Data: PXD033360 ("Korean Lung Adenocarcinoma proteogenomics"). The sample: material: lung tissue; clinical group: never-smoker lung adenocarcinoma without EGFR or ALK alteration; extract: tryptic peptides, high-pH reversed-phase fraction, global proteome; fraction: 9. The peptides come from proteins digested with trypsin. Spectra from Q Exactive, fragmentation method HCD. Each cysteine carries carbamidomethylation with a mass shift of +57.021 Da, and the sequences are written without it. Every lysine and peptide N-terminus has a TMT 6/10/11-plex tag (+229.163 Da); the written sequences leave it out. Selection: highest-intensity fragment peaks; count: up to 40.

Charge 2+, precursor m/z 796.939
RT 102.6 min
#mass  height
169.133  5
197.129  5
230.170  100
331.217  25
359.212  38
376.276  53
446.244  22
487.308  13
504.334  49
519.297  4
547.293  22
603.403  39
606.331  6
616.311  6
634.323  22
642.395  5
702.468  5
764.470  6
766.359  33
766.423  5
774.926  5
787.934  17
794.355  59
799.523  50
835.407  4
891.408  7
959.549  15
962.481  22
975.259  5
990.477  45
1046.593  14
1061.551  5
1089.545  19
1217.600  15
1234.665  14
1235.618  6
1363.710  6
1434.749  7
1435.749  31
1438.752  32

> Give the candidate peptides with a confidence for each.
1. ESTSCPVVQK, probability 0.99

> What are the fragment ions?
169.133 internal-PV-CO
197.129 internal-PV
230.170 tag ion
331.217 a(1)
359.212 b(1)
376.276 y(1)
446.244 b(2)
487.308 y(2)-NH3
504.334 y(2)
519.297 a(3)
547.293 b(3)
603.403 y(3)
606.331 a(4)
616.311 b(4)-H2O
634.323 b(4)
702.468 y(4)
766.359 a(5)
787.934 parent-H2O++
794.355 b(5)
799.523 y(5)
891.408 b(6)
959.549 y(6)
962.481 a(7)
990.477 b(7)
1046.593 y(7)
1061.551 a(8)
1089.545 b(8)
1217.600 b(9)
1234.665 y(9)

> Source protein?
Nucleolar protein 11 (NOL11, Q9H8H0), residues 574 to 583.

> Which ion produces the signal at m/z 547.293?
That peak, m/z 547.293, is b(3): the first 3 residues (EST), charge 1+.

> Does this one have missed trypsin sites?
Count: 0.